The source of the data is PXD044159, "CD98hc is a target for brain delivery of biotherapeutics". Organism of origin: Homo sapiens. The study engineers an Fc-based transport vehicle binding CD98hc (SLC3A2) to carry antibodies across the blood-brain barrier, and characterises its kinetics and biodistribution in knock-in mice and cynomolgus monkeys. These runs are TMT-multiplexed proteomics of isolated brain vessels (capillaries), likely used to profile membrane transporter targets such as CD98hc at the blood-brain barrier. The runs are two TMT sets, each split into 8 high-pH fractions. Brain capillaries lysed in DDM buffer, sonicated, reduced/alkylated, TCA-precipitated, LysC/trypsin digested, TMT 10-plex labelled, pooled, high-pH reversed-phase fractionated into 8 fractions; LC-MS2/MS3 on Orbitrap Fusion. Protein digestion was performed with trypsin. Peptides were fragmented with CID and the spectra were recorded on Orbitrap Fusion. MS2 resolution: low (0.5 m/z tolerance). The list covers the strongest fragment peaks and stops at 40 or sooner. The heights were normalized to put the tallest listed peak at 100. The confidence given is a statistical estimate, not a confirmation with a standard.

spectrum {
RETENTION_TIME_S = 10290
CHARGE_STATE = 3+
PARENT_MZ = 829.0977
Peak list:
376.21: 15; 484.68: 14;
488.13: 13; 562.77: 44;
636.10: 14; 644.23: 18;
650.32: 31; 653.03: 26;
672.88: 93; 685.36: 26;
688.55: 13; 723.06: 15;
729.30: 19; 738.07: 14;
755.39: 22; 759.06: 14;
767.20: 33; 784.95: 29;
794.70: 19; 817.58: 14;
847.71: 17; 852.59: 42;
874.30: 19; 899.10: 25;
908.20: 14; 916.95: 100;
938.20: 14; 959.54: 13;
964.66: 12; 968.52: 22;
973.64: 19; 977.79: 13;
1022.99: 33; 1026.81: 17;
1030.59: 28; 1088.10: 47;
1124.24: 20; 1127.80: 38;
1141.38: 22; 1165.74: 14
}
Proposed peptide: FYDNIEDMIGYRPWPLVK(tmt)
How sure: almost certain, 99%
Mods: a TMT 6/10/11-plex tag on K18 | Formula: C115[13C]4H174N25[15N]O30S | Precursor mass error: -0.1 ppm | Matched intensity: 45% | Bonds covered: 10 of 17 | From protein: Sodium- and chloride-dependent betaine transporter (SLC6A12, P48065) | Location: 481-498 | Order not fixed by the main ion series: F1-Y2, D7-M8, G10-R12, P13-W14, P15-V17
Fragment matches:
mz,ion
916.95,y13^2
672.88,y9^2
1088.10,y16^2
852.59,y12^2
1030.59,y15^2
685.36,y4
968.52,y6
1141.38,b9
729.30,y10^2
973.64,y14^2
376.21,y1
484.68,y6^2
636.10,b5-NH3